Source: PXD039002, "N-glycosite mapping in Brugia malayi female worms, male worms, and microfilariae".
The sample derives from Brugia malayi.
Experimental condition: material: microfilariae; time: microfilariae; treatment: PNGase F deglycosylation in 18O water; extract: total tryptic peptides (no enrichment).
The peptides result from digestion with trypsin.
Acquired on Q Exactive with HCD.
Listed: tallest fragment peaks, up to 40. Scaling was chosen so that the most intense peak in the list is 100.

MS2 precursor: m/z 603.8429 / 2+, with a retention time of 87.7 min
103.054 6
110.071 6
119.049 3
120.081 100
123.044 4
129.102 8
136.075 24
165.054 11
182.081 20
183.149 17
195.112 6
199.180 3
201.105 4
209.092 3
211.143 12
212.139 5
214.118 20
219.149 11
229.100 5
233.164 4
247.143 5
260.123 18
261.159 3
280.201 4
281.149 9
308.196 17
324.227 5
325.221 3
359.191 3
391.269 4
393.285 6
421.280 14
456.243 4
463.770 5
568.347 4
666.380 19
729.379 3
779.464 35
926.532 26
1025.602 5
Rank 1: KTEPPIIFVY
Confidence: very strong
Modifications: none | Error: +1.4 ppm | Matched intensity: 76% | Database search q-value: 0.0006 | Protein match: BMA-HSP-110 (bma-hsp-110, A0A0K0IYH1) | Location: 742-751 | Organism: Brugia malayi | Precursor neutral mass: 1205.671 Da | Cleavage: one end was not made by the enzyme
Assignments: 182.08 -> y1 +Y; 281.15 -> y2 +V; 359.19 -> b3 +KTE; 456.24 -> b4 +P; 666.38 -> b6 +PI; 779.46 -> b7 +I; 926.53 -> b8 +F; 463.77 -> b8^2; 1025.60 -> b9 +V; 212.14 -> b2-18; 183.15 -> internal PI-28; 195.11 -> internal PP; 211.14 -> internal PI; 219.15 -> internal FV-28; 233.16 -> internal IF-28; 247.14 -> internal FV; 261.16 -> internal IF; 308.20 -> internal PPI; 324.23 -> internal PII; 421.28 -> internal PPII; 568.35 -> internal PPIIF; 120.08 -> immonium F; 136.08 -> immonium Y